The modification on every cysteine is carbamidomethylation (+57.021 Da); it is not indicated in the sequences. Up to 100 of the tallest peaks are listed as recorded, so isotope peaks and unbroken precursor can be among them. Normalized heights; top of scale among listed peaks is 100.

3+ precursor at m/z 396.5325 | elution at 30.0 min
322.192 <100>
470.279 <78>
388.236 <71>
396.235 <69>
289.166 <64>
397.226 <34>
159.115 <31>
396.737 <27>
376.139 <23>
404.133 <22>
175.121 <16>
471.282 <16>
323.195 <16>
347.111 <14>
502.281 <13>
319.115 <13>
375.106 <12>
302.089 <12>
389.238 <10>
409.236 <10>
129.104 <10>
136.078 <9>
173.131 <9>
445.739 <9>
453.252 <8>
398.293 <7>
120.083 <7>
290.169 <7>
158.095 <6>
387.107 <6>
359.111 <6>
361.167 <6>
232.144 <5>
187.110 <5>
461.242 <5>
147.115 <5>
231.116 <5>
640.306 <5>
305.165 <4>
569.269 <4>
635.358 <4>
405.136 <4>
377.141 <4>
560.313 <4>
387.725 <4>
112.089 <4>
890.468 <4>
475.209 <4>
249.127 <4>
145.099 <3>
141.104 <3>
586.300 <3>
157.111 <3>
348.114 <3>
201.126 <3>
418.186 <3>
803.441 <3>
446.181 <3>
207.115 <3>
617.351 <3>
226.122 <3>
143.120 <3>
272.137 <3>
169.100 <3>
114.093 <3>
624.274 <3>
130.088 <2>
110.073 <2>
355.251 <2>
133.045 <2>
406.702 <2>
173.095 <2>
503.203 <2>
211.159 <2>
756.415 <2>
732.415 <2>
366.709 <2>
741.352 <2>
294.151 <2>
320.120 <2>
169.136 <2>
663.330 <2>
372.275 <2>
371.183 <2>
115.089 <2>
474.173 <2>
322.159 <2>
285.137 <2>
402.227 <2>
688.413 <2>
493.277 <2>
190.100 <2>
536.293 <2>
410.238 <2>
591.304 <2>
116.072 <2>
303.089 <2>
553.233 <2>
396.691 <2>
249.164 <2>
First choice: EFVATACPHR
Probability: 0.90
Mods: only the fixed ones | Formula: C51H78N16O15S | Error: +17.1 ppm | Explained intensity: 8% | Bond coverage: 6 of 9 | Species: Brochothrix thermosphacta | Order not fixed by the main ion series: E1-V3, P8-H9
Labelled peaks:
imm. H	110.073
imm. R-NH3	112.089
imm. F	120.083
imm. C(cam)	133.045
y1-H2O	157.111
y1-NH3	158.095
y1	175.121
a2	249.127
y4^2	285.137
y6^2	371.183
y7^2	406.702
y3	409.236
y3 iso1	410.238
y4	569.269
y5	640.306
y6	741.352
Likely co-fragmented peptide: SVLSDKVANEK, 3+, precursor 397.23. Ions: y1 147.115, b2 187.110, y4 461.242, y5 560.313, y6 688.413, y7 803.441, y8 890.468

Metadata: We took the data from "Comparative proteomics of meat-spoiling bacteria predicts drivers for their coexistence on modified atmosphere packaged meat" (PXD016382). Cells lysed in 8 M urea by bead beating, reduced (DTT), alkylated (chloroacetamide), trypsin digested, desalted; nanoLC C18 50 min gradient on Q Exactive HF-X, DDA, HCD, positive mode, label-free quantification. Proteins were digested with trypsin. Precursors were fragmented using HCD; instrument: Q Exactive HF-X.